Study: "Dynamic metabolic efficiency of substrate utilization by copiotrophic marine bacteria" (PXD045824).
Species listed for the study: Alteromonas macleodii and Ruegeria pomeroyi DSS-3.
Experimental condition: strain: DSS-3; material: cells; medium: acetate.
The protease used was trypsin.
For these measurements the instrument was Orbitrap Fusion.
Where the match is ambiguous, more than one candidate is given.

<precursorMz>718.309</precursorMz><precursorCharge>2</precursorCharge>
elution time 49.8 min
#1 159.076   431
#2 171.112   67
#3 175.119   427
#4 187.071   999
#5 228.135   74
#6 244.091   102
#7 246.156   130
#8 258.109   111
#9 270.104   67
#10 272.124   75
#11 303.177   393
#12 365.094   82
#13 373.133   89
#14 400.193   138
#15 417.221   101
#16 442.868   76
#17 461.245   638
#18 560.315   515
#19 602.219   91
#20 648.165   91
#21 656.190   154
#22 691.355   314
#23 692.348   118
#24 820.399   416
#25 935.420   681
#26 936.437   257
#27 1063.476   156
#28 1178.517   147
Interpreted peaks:
mz,ion
175.119,y1+
246.156,y2+
461.245,y4+
560.315,y5+
691.355,y6+
820.399,y7+
935.420,y8+
1063.476,y9+
1178.517,y10+
187.071,b2+
258.109,b3+
373.133,b4+
159.076,a2+
244.091,internal-DQ
Sequences that fit:
1. DAADQDEMVSQAR, probability 99%
Mods: none | Formula: C55H90N18O25S | Calculated mass: 1434.6045 Da | Share of listed intensity explained: 74% | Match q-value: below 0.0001 | Protein match: hydroxymethylpyrimidine kinase (thiD, Q5LWJ4) | Residues: 149-161